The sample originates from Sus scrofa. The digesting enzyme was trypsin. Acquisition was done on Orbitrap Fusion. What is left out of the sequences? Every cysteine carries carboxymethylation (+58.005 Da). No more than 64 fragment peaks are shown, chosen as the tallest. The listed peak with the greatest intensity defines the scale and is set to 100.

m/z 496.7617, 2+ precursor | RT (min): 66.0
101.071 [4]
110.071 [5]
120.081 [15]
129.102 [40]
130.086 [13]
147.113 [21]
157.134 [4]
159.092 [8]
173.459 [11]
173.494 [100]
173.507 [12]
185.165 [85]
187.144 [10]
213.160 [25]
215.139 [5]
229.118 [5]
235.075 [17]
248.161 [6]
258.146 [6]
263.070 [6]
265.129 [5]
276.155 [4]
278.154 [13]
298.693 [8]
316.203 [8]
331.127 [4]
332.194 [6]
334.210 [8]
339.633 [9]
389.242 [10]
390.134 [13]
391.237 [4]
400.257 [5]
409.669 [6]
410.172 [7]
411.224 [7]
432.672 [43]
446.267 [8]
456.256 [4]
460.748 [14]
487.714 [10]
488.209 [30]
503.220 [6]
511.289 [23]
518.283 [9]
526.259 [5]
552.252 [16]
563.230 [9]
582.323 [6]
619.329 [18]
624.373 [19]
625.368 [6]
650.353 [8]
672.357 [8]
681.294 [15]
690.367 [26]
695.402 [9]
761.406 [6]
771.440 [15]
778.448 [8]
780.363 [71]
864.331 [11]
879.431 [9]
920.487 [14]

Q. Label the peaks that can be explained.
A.
y1-H2O: 129.10
y1-NH3: 130.09
y1: 147.11
a2: 185.17
b2: 213.16
y2: 278.15
internal-VEC: 390.13
y3: 391.24
internal-VECI: 503.22
y4: 552.25
y5: 681.29
y6: 780.36
y7: 879.43

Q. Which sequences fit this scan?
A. LVVECIMK (prob. 99%)

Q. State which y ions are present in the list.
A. y1, y2, y3, y4, y5, y6 and y7.

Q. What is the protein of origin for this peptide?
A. Fatty acid-binding protein, adipocyte (FABP4, O97788), residues 114 to 121 (not unique: other genes encoding it, 1).

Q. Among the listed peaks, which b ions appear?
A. b2.